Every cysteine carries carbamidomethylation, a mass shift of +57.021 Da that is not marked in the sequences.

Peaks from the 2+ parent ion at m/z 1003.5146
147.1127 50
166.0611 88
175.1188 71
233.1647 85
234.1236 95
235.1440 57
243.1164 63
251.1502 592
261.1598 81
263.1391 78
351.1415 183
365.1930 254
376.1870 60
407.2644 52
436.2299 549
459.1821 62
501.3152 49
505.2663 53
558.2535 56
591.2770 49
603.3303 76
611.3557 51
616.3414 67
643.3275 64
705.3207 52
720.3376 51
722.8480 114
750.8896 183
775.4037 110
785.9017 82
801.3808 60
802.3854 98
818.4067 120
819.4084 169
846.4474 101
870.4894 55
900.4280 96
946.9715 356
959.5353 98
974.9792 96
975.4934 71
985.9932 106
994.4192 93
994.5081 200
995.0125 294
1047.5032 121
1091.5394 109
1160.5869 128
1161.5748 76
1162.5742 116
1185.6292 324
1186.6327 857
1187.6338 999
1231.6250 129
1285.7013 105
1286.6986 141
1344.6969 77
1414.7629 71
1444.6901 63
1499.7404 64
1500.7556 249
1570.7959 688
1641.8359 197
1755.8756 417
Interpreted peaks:
147.1127	y1 +K
407.2644	y3 +FL
611.3557	y5 +GF
900.4280	y7 +CE
1047.5032	y8 +F
1160.5869	y9 +L
1231.6250	y10 +A
1344.6969	y11 +L
1570.7959	y13 +PE
785.9017	y13^2
1641.8359	y14 +A
1755.8756	y15 +N
946.9715	y16^2 +H
251.1502	b2 +IH
365.1930	b3 +N
436.2299	b4 +A
775.4037	b7 +PEL
846.4474	b8 +A
959.5353	b9 +L
994.5081	precursor-H2O^2
995.0125	precursor-H2O^2 13C
Assignment: IHNAPELALFCEGFFLK (99%)
Modified residues: only the fixed ones
Intensity explained: 45%
Backbone bonds with an ion: 12 of 16
Measured neutral mass: 2005.015 Da
Probably mixed in: FISNEQVPMEVIDNVIR (2+, m/z 1002.02): y1 175.1188, b2 261.1598, y4 501.3152, b5 591.2770, y5 616.3414, b7 818.4067, y10 1185.6292

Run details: Method used for fragmentation: HCD. Origin: chemical peptide synthesis.